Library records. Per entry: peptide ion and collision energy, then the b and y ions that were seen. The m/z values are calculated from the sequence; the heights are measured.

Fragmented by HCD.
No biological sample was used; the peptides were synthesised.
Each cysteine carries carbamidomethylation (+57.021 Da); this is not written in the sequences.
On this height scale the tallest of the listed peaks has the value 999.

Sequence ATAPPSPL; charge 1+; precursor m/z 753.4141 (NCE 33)
229.155 | 170 <y2>
316.187 | 40 <y3>
341.182 | 30 <b4>
413.239 | 70 <y4>
510.292 | 999 <y5>
525.267 | 30 <b6>
581.329 | 30 <y6>

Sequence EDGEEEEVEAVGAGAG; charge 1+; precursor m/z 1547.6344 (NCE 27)
631.305 | 100 <y8>
689.226 | 290 <b6>
818.269 | 270 <b7>
917.337 | 599 <b8>
1046.380 | 410 <b9>
1117.417 | 999 <b10>
1216.485 | 589 <b11>
1273.507 | 170 <b12>
1344.544 | 200 <b13>

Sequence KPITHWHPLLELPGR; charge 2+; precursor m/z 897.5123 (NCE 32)
175.119 | 70 <y1>
226.155 | 50 <b2>
232.140 | 20 <y2>
329.193 | 150 <y3>
339.239 | 110 <b3>
440.287 | 100 <b4>
442.277 | 240 <y4>
516.303 | 10 <y9^2>
571.320 | 50 <y5>
577.346 | 120 <b5>
676.877 | 30 <b11^2>
677.873 | 70 <y11^2>
684.404 | 60 <y6>
728.396 | 160 <y12^2>
733.419 | 20 <b12^2>
763.425 | 160 <b6>
784.938 | 50 <y13^2>
797.488 | 40 <y7>
833.465 | 360 <y14^2>
894.541 | 999 <y8>
900.484 | 210 <b7>
1031.600 | 709 <y9>
1217.679 | 480 <y10>
1223.705 | 30 <b10>
1352.747 | 60 <b11>
1354.738 | 270 <y11>
1455.786 | 200 <y12>
1465.831 | 60 <b12>
1568.870 | 80 <y13>
1665.922 | 30 <y14>

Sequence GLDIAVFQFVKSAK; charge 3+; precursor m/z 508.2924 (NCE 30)
147.113 | 164 <y1>
171.113 | 101 <b2>
218.150 | 76 <y2>
266.676 | 13 <y5^2>
286.140 | 266 <b3>
305.182 | 202 <y3>
340.211 | 25 <y6^2>
399.224 | 101 <b4>
404.240 | 101 <y7^2>
433.277 | 202 <y4>
470.261 | 51 <b5>
477.774 | 771 <y8^2>
527.308 | 999 <y9^2>
532.345 | 164 <y5>
562.827 | 126 <y10^2>
569.329 | 63 <b6>
619.369 | 101 <y11^2>
676.882 | 76 <y12^2>
679.414 | 544 <y6>
807.472 | 392 <y7>
954.541 | 784 <y8>
1053.609 | 253 <y9>

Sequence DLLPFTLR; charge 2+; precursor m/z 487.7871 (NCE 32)
175.119 | 40 <y1>
229.118 | 420 <b2>
288.203 | 10 <y2>
317.190 | 270 <y5^2>
342.202 | 20 <b3>
373.732 | 30 <y6^2>
389.251 | 60 <y3>
536.319 | 100 <y4>
633.372 | 999 <y5>
746.456 | 120 <y6>

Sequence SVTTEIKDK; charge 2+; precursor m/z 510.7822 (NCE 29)
147.113 | 100 <y1>
187.108 | 410 <b2>
262.140 | 60 <y2>
288.155 | 70 <b3>
367.208 | 20 <y6^2>
390.235 | 90 <y3>
417.732 | 380 <y7^2>
467.266 | 40 <y8^2>
503.319 | 110 <y4>
632.361 | 150 <y5>
733.409 | 260 <y6>
759.425 | 10 <b7>
834.457 | 999 <y7>
874.452 | 40 <b8>

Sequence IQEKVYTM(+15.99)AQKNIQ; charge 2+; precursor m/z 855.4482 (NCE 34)
147.076 | 50 <y1>
242.150 | 999 <b2>
260.160 | 40 <y2>
371.193 | 509 <b3>
499.287 | 170 <b4>
502.298 | 230 <y4>
505.255 | 50 <b8^2>
540.773 | 100 <b9^2>
598.356 | 649 <b5>
630.357 | 40 <y5>
668.850 | 50 <b11^2>
701.394 | 70 <y6>
725.872 | 370 <b12^2>
761.419 | 230 <b6>
782.414 | 60 <b13^2>
862.467 | 120 <b7>
949.477 | 100 <y8>
1009.502 | 90 <b8>
1080.539 | 140 <b9>
1112.541 | 120 <y9>
1208.598 | 190 <b10>
1211.609 | 70 <y10>

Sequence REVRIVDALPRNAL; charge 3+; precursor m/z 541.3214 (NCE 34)
132.102 | 30 <y1>
203.139 | 20 <y2>
271.164 | 20 <b4^2>
434.754 | 120 <b7^2>
470.272 | 20 <b8^2>
484.780 | 10 <y9^2>
526.814 | 50 <b9^2>
541.320 | 999 <b4>
570.336 | 60 <y5>
668.907 | 20 <y12^2>
683.420 | 10 <y6>
754.457 | 70 <y7>
869.484 | 60 <y8>
968.552 | 10 <y9>

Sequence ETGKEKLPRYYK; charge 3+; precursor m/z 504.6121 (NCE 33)
147.113 | 330 <y1>
231.098 | 90 <b2>
310.176 | 60 <y2>
363.700 | 280 <y5^2>
393.721 | 10 <b7^2>
416.214 | 50 <b4>
420.242 | 150 <y6^2>
473.239 | 50 <y3>
484.290 | 210 <y7^2>
520.298 | 20 <b9^2>
545.257 | 30 <b5>
548.811 | 280 <y8^2>
601.830 | 40 <b10^2>
612.859 | 120 <y9^2>
629.341 | 50 <y4>
641.369 | 719 <y10^2>
673.352 | 20 <b6>
683.362 | 500 <b11^2>
691.893 | 270 <y11^2>
726.393 | 999 <y5>
786.436 | 20 <b7>
839.477 | 220 <y6>
967.572 | 70 <y7>
1096.615 | 70 <y8>

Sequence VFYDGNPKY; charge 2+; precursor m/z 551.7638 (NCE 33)
182.081 | 70 <y1>
247.144 | 400 <b2>
310.176 | 100 <y2>
407.229 | 859 <y3>
428.695 | 10 <y7^2>
521.272 | 40 <y4>
578.293 | 290 <y5>
693.320 | 400 <y6>
856.384 | 999 <y7>
1003.452 | 290 <y8>

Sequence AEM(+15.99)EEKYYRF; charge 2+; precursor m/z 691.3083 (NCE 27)
166.086 | 10 <y1>
201.087 | 260 <b2>
322.187 | 130 <y2>
348.122 | 170 <b3>
453.229 | 20 <y6^2>
477.165 | 120 <b4>
485.251 | 250 <y3>
517.751 | 80 <y7^2>
591.268 | 999 <y8^2>
606.208 | 120 <b5>
608.769 | 280 <b9^2>
648.314 | 609 <y4>
655.790 | 300 <y9^2>
734.303 | 20 <b6>
776.409 | 480 <y5>
897.366 | 60 <b7>
905.452 | 370 <y6>
1034.494 | 360 <y7>
1060.429 | 30 <b8>
1181.530 | 120 <y8>